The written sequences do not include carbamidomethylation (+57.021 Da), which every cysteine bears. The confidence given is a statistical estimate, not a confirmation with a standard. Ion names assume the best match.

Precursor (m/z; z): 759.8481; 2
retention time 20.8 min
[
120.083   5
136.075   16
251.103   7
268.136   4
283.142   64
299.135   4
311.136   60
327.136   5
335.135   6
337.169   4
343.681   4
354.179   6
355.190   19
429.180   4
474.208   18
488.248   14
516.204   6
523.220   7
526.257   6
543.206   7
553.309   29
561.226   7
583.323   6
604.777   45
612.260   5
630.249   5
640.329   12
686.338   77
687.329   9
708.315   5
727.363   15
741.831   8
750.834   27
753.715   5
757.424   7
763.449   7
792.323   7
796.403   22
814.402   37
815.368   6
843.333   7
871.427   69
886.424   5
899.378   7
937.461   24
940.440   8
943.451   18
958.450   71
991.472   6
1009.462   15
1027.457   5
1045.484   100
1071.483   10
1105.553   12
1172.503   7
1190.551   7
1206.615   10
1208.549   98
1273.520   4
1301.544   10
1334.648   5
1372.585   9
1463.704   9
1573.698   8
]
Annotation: y11 1045.484, y12 1208.549, y10 958.450, y9 871.427, a2 283.142, b2 311.136, y12++ 604.777, y8 814.402, y5 553.309, precursor-H2O++ 750.834, y8-H2O 796.403, y7-H2O++ 355.190, b3 474.208, immonium Y 136.075, y7 727.363, y6 640.329, b12 1301.544, b13 1372.585, y10-H2O 940.440, y12-H2O 1190.551, b4 561.226, internal-YS 251.103, b7 792.323, immonium F 120.083, b5-H2O 630.249
Best candidate: FYYSSGSSSPTHAK
ID confidence: almost certain
Modified residues: none; Calculated monoisotopic mass: 1517.6787 Da; Mass error: +2.0 ppm; Intensity explained: 68%; Cleavages seen: 10 of 13; Protein match: Claudin-11 (Cldn11, Q60771); Protein positions: 190-203; Neutral mass: 1517.682 Da; Order taken from the database: F1-Y2, P10-H12

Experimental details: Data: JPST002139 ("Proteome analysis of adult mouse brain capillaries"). Material from Mus musculus was analysed. The protease here was trypsin. For these measurements the instrument was TripleTOF 5600.